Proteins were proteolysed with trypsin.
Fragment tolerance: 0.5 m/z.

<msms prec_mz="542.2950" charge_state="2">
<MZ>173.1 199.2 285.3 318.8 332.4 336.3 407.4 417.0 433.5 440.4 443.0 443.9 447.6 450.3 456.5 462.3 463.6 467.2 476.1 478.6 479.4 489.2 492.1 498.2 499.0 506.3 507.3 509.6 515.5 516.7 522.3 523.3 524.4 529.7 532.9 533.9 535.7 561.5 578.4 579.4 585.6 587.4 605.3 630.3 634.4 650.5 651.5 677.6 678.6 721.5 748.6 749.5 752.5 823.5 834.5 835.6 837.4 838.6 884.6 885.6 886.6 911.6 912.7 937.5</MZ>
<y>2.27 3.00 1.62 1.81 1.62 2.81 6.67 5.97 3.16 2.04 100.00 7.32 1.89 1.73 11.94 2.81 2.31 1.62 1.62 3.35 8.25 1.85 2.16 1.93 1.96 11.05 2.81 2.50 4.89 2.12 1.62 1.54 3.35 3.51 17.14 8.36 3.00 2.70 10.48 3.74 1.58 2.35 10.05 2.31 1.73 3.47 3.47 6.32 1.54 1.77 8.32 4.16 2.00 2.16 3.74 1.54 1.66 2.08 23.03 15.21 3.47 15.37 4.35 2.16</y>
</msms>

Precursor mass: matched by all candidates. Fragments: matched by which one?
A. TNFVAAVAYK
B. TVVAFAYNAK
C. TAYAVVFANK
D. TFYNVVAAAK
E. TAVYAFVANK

C
Matched b and y ions per candidate: 5 for A, 4 for B, 16 for C, 4 for D and 10 for E.

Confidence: very high
Peak labels:
- 173.1: b2
- 336.3: b3
- 407.4: b4
- 456.5: y8(2+)
- 462.3: y4-NH3
- 479.4: y4
- 492.1: y9(2+)
- 506.3: b5
- 507.3: b5 13C
- 561.5: y5-NH3
- 578.4: y5
- 579.4: y5 13C
- 587.4: b6-H2O
- 605.3: b6
- 677.6: y6
- 678.6: y6 13C
- 748.6: y7
- 749.5: y7 13C
- 752.5: b7
- 823.5: b8
- 911.6: y8
- 912.7: y8 13C
- 937.5: b9